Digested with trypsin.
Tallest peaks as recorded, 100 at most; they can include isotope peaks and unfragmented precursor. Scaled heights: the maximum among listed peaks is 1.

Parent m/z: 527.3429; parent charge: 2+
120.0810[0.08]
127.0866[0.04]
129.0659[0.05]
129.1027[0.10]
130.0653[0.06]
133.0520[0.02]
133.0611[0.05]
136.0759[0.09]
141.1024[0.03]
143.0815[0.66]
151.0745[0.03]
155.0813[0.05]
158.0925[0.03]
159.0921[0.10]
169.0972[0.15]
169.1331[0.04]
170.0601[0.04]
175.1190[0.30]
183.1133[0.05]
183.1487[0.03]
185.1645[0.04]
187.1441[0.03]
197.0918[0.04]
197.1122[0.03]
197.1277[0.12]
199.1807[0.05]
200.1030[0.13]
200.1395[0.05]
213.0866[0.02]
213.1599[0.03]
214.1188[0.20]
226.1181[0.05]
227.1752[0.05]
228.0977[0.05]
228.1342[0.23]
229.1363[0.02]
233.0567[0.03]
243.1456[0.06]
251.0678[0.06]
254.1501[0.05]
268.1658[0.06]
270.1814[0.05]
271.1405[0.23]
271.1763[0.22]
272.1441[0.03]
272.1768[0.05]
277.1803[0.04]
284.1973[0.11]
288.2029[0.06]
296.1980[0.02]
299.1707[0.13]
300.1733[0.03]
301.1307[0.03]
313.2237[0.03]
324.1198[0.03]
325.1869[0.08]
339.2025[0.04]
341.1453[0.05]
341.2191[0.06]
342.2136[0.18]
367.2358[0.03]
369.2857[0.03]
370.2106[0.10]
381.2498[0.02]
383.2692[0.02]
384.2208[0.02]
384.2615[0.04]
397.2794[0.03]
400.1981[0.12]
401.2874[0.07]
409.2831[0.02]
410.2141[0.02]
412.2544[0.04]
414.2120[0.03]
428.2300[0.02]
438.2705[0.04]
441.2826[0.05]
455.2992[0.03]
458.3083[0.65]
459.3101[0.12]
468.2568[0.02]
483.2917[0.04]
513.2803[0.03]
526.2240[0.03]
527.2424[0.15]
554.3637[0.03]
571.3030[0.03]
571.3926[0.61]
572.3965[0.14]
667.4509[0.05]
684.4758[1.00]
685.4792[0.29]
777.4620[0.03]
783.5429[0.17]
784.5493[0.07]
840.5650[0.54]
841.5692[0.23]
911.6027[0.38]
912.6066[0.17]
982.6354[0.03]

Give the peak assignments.
- y1, 175.1190
- y2, 288.2029
- y3, 401.2874
- y4, 458.3083
- y5, 571.3926
- y6, 684.4758
- y7, 783.5429
- y8, 840.5650
- y9, 911.6027
- y10, 982.6354
- b2, 143.0815
- b3, 214.1188
- b4, 271.1405
- b5, 370.2106
- b6, 483.2917
- y1-NH3, 158.0925
- y2-NH3, 271.1763
- y3-NH3, 384.2615
- y4-NH3, 441.2826
- y5-NH3, 554.3637
- y6-NH3, 667.4509
- a4, 243.1456
- a5, 342.2136
- a6, 455.2992
- internal AG, 129.0659
- internal VL-CO, 185.1645
- internal LL-CO, 199.1807
- internal AAG, 200.1030
- internal VL, 213.1599
- internal LL, 227.1752
- internal AGV, 228.1342
- internal GVL, 270.1814
- internal LLG, 284.1973
- internal AAGV, 299.1707
- internal AGVL, 341.2191
- internal LLGL, 397.2794
- internal AGV M+1, 229.1363
- b4 M+1, 272.1441
- y2-NH3 M+1, 272.1768
- internal AAGV M+1, 300.1733
- y4 M+1, 459.3101
- y5 M+1, 572.3965
- y6 M+1, 685.4792
- y7 M+1, 784.5493
- y8 M+1, 841.5692
- y9 M+1, 912.6066

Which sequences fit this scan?
AAAGVLLGLLR
Probability: 0.99
Could also be: n/a

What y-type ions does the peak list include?
y1, y2, y3, y4, y5, y6, y7, y8, y9 and y10.

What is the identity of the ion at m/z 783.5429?
The ion observed at m/z 783.5429 is y7. It represents the last 7 residues (VLLGLLR), charge 1+.

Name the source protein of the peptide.
Proteasome activator complex subunit 4 C-terminal domain-containing protein (PTSG_08916, F2UL26, Salpingoeca rosetta), residues 1089 to 1099.